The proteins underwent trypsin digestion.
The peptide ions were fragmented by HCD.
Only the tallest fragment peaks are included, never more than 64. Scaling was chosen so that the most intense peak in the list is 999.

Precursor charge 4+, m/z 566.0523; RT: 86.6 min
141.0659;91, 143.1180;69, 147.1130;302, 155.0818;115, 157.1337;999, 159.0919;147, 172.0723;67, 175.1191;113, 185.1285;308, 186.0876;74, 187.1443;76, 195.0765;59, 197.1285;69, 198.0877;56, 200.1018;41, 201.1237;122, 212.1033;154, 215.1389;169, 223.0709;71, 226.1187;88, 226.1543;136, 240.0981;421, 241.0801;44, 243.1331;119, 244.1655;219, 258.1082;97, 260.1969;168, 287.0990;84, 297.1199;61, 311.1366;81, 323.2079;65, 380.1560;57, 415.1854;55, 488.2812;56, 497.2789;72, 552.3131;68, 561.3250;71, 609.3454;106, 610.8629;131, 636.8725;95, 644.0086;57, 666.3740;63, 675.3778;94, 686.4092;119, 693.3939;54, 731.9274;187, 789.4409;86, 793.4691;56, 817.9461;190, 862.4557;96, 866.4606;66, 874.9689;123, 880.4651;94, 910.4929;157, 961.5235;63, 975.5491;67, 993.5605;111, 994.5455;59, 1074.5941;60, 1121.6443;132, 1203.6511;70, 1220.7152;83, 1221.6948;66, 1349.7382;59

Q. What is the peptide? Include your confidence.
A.
  ALEQANGDLEVKIRDWYLK (high, 99%)

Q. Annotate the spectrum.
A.
y1 147.1130
y2 260.1969
y4 609.3454
y6 880.4651
y7 993.5605
y7++ 497.2789
y8 1121.6443
y8++ 561.3250
y9 1220.7152
y9++ 610.8629
y10 1349.7382
y10++ 675.3778
y11++ 731.9274
y11+++ 488.2812
y12++ 789.4409
y13++ 817.9461
y14++ 874.9689
y15++ 910.4929
b2 185.1285
y6-H2O 862.4557
y7-H2O 975.5491
y8-H2O++ 552.3131
y10-H2O++ 666.3740
y14-NH3++ 866.4606
a2 157.1337
NG internal 172.0723
AN internal 186.0876
QA internal 200.1018
LE-CO internal 215.1389
EQ-H2O internal 240.0981
LE internal 243.1331
EQ internal 258.1082
NGD internal 287.0990
GDLE internal 415.1854
Imm-W 159.0919

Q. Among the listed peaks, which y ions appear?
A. y1, y2, y4, y6, y7, y8, y9, y10, y11, y12, y13, y14 and y15.